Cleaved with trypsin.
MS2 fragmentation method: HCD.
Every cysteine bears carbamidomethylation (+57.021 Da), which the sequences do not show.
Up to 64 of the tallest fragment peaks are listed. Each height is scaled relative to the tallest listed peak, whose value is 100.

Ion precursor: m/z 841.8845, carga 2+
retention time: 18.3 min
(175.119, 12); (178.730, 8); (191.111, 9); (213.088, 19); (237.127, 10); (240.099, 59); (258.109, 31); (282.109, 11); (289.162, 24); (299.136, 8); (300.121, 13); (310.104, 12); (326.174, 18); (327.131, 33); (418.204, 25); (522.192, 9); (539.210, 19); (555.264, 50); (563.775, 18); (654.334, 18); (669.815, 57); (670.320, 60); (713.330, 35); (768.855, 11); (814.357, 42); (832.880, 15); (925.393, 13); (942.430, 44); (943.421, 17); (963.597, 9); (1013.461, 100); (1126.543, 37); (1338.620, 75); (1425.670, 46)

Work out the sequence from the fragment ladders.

The 2+ precursor ion, m/z 841.8845, has neutral mass 1681.754 Da.

Reading from the C-terminal end, the y series starts at water plus a proton (19.018):
y1 175.119: +156.101 = R
y2 289.162: +114.043 = N
y3 418.204: +129.042 = E
y4 555.264: +137.060 = H
y5 654.334: +99.070 = V
y6 814.357: +160.023 = C(+57.02)
y7 942.430: +128.073 = Q
y8 1013.461: +71.031 = A
y9 1126.543: +113.082 = L/I
y11 1338.620: +212.077 = a gap that could be D + P
Whole peptide (MH+) minus the last y ion: 344.14 = a gap of unknown composition

Together the steps give {344.14}{212.077}LAQCVHENR, with each open stretch written as its mass. Any L could be I.

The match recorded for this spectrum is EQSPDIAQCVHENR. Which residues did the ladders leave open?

EQS weighs 344.133, for the gap of 344.14.
PD weighs 212.080, for the gap of 212.077.
Total: 1681.748 Da calculated, 1681.754 Da from the precursor.

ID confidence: 0.99
Assignments:
- 175.119: y1
- 289.162: y2
- 418.204: y3
- 555.264: y4
- 654.334: y5
- 814.357: y6
- 942.430: y7
- 1013.461: y8
- 1126.543: y9
- 563.775: y9++
- 1338.620: y11
- 669.815: y11++
- 713.330: y12++
- 258.109: b2
- 925.393: y7-NH3
- 240.099: b2-H2O
- 327.131: b3-H2O
- 539.210: b5-H2O
- 832.880: precursor-H2O++
- 213.088: int(PD)
- 282.109: int(SPD-H2O)
- 300.121: int(SPD)
- 326.174: int(PDI)
- 670.320: y11++ isotope